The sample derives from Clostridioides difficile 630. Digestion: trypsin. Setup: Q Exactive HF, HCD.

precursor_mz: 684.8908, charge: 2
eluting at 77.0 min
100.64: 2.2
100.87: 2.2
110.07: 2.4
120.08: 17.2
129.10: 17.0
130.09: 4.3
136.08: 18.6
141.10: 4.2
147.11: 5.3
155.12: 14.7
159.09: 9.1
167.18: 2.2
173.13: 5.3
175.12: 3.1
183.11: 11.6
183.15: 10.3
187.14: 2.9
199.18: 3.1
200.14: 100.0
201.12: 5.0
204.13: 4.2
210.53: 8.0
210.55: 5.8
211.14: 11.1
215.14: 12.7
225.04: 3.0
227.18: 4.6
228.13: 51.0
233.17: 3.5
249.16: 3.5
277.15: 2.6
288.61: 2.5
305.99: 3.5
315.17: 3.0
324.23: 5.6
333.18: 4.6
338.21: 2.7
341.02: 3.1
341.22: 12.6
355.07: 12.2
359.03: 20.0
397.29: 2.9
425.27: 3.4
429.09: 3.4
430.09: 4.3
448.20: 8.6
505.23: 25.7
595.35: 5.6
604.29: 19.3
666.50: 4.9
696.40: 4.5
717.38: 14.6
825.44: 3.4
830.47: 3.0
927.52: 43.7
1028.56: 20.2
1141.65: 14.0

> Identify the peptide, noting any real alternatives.
NIITPILVGN(deam)EGK
Assignment confidence: 99%

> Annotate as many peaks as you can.
129.10,y1-H2O
130.09,y1-NH3
147.11,y1
183.15,internal-PI-CO
187.14,internal-IT-CO
199.18,internal-II-CO
200.14,a2
204.13,y2
211.14,internal-PI
215.14,internal-IT
227.18,internal-II
228.13,b2
315.17,y3-H2O
324.23,internal-PIL
333.18,y3
341.22,b3
448.20,y4
505.23,y5
604.29,y6
717.38,y7
830.47,y8
927.52,y9
1028.56,y10
1141.65,y11

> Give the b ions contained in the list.
b2 and b3.